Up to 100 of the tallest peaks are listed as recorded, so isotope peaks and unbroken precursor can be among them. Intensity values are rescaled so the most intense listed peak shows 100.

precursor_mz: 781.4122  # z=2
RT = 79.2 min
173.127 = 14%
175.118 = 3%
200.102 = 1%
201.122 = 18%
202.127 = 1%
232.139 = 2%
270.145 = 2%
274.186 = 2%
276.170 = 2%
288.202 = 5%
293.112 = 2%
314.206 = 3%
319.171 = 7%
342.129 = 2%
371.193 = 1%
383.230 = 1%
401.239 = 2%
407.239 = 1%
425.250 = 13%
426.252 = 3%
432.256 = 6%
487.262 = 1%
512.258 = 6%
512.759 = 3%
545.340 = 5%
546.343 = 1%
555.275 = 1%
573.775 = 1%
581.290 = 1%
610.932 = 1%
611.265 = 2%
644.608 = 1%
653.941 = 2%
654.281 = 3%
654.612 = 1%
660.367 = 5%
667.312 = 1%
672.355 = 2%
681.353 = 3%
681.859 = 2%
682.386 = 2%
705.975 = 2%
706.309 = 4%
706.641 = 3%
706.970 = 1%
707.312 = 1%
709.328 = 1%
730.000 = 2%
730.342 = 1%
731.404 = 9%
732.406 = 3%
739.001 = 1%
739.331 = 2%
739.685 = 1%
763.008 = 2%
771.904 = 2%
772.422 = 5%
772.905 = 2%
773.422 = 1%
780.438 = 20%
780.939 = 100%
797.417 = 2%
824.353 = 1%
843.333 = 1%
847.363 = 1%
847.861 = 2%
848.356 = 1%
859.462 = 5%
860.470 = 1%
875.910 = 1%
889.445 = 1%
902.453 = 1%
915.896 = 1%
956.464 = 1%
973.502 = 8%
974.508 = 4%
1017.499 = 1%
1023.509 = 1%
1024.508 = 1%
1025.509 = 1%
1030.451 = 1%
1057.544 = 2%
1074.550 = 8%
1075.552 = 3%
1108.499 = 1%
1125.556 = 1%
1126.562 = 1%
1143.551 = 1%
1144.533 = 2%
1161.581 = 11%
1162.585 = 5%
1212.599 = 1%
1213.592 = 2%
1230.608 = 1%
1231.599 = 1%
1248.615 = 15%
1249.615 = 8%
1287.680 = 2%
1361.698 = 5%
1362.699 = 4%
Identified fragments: 173.127 a2 | 175.118 y1 | 200.102 QA internal | 201.122 b2 | 202.127 b2 isotope | 232.139 y2 | 314.206 b3 | 319.171 y3 | 383.230 b4-18 | 401.239 b4 | 432.256 y4 | 545.340 y5 | 546.343 y5 isotope | 581.290 y11(2+) | 660.367 y6 | 672.355 y13-18(2+) | 681.353 y13(2+) | 681.859 y13(2+) isotope | 731.404 y7 | 732.406 y7 isotope | 772.905 parent-17(2+) | 859.462 y8 | 860.470 y8 isotope | 902.453 b9 | 973.502 y9 | 974.508 y9 isotope | 1074.550 y10 | 1075.552 y10 isotope | 1161.581 y11 | 1162.585 y11 isotope | 1230.608 y12-18 | 1231.599 y12-17 | 1248.615 y12 | 1249.615 y12 isotope | 1361.698 y13 | 1362.699 y13 isotope
Hits: {"TVLSSTNQADIISGR": 0.99}
Modifications: none; Calculated monoisotopic mass: 1560.8107 Da; Error: -0.6 ppm; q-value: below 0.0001; Protein: Protein HflC (CLOSTASPAR_04478, C0D5D2); Location: 127-141; Species: [Clostridium] asparagiforme; Neutral mass: 1560.810 Da

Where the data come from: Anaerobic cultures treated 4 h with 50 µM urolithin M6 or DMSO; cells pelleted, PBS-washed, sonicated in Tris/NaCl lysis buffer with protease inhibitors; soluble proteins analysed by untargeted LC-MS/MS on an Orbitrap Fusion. The protein sample was treated with trypsin for digestion. Instrument used: Orbitrap Fusion.